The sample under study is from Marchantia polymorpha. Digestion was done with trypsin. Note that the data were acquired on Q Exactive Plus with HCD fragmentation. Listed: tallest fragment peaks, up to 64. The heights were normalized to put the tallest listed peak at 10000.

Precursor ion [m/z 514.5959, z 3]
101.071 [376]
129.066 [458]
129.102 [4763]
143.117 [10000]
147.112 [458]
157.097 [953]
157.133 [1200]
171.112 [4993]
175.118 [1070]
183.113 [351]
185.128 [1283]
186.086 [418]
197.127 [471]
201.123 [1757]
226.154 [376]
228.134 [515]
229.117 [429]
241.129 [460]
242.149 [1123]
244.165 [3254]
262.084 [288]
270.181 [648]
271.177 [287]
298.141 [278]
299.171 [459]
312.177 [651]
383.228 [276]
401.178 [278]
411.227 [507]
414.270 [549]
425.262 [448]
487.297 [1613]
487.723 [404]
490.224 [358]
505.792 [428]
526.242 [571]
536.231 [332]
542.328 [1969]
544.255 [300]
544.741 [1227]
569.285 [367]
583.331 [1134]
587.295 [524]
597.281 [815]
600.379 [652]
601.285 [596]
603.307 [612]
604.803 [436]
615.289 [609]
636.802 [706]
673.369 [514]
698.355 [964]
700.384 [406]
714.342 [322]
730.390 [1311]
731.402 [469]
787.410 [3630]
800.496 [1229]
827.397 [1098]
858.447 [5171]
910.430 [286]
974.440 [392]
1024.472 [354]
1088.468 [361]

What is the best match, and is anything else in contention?
1) GVIALNM[Oxidation]EDGTLHR: very strong

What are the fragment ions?
129.102 a2, 157.097 b2, 175.118 y1, 270.181 b3, 299.171 internal ALN, 312.177 y2, 425.262 y3, 487.723 y8^2, 536.231 y9-NH3^2, 544.741 y9^2, 569.285 y10-CH4SO^2, 583.331 y5, 601.285 y10^2, 604.803 y11-CH4SO^2, 636.802 y11^2, 698.355 y6, 827.397 y7, 910.430 y8-CH4SO, 974.440 y8, 1024.472 y9-CH4SO, 1088.468 y9

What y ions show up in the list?
y1, y2, y3, y5, y6, y7, y8, y9, y10 and y11.

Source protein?
Succinate dehydrogenase [ubiquinone] flavoprotein subunit, mitochondrial (AXG93_4142s1350, A0A176WLL3), residues 233 to 246.